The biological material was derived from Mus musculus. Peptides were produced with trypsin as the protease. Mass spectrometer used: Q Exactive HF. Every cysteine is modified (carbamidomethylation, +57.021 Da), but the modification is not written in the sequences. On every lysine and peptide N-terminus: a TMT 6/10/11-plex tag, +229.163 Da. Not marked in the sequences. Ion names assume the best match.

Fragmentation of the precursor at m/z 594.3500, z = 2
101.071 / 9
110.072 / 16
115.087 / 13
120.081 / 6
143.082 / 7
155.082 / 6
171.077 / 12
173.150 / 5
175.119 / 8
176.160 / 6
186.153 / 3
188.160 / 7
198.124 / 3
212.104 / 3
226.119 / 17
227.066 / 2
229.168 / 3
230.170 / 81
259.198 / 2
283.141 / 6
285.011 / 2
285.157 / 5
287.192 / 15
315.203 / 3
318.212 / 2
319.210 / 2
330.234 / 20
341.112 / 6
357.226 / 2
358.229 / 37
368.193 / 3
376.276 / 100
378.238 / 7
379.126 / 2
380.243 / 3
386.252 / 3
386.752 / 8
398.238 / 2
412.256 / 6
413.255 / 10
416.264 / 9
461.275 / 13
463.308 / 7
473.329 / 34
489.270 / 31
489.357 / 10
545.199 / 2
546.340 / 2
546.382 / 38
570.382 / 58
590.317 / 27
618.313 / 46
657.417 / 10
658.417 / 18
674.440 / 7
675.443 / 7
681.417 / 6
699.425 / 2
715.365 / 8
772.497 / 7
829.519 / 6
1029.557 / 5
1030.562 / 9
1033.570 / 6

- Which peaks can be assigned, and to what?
  376.276 y1 +K | 473.329 y2 +P | 570.382 y3 +P | 699.425 y4 +E | 287.192 b1 +G | 358.229 b2 +A | 489.270 b3 +M | 618.313 b4 +E | 715.365 b5 +P | 681.417 y4-H2O | 259.198 a1 | 330.234 a2 | 461.275 a3 | 590.317 a4 | 230.170 intact tag

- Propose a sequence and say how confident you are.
  GAMEPPK
Conf.: almost certain, 99%

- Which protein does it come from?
  Myomesin-1 (Myom1, Q62234), residues 1655 to 1661.

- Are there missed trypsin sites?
  It has none.

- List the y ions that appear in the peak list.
  y1, y2, y3 and y4.